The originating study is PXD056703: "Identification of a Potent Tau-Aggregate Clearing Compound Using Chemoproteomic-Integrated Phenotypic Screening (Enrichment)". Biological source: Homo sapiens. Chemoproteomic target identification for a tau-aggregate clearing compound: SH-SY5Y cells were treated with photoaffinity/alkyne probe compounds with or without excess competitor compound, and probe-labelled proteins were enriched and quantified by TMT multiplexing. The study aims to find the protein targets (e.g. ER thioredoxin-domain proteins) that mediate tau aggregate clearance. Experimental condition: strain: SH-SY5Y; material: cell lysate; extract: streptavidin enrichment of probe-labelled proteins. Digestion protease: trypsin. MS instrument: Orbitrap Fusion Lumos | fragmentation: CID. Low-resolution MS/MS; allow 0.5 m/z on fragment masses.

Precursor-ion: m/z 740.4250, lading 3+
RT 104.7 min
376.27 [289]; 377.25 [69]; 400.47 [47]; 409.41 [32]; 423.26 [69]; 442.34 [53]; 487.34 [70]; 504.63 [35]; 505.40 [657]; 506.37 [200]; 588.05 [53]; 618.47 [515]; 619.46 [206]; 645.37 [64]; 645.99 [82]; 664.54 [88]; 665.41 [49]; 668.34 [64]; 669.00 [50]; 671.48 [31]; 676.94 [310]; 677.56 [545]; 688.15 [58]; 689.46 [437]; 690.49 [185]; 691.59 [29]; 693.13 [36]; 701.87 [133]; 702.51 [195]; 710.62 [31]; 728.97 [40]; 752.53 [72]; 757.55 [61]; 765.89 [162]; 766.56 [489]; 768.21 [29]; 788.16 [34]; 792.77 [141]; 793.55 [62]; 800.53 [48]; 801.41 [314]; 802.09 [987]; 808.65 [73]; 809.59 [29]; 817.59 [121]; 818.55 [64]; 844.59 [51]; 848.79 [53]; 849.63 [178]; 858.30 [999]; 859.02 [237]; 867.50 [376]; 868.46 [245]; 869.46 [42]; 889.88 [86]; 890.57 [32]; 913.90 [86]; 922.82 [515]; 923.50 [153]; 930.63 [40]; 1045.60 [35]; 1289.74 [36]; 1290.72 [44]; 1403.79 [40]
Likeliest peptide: VEGRPGASLPPLDLQALEK(+229.16) (confidence 99%)
Monoisotopic mass: 2218.2524 Da
Precursor error: +0.3 ppm
Share of listed intensity explained: 61%
Bonds covered: 10 of 18
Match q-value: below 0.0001
Observed mass: 2218.253 Da
Stretches of unproven order: V1-E2, G3-R4, P5-L9, P10-L12
Ions assigned: 858.30: b17++ | 505.40: y2 | 618.47: y3 | 922.82: b18++ | 689.46: y4 | 867.50: b9 | 801.41: b16++ | 676.94: y10++ | 376.27: y1 | 868.46: b9 iso1 | 619.46: y3 iso1 | 506.37: y2 iso1 | 690.49: y4 iso1 | 765.89: b15++ | 792.77: b16-H2O++ | 701.87: b14++ | 817.59: y5 | 664.54: y17+++ | 889.88: y15++ | 487.34: y2-H2O | 377.25: y1 iso1 | 818.55: y5 iso1 | 588.05: b12++ | 442.34: b4 | 800.53: y5-NH3 | 930.63: y6 | 1289.74: b13 | 1045.60: y7 | 409.41: y5++ | 671.48: y4-H2O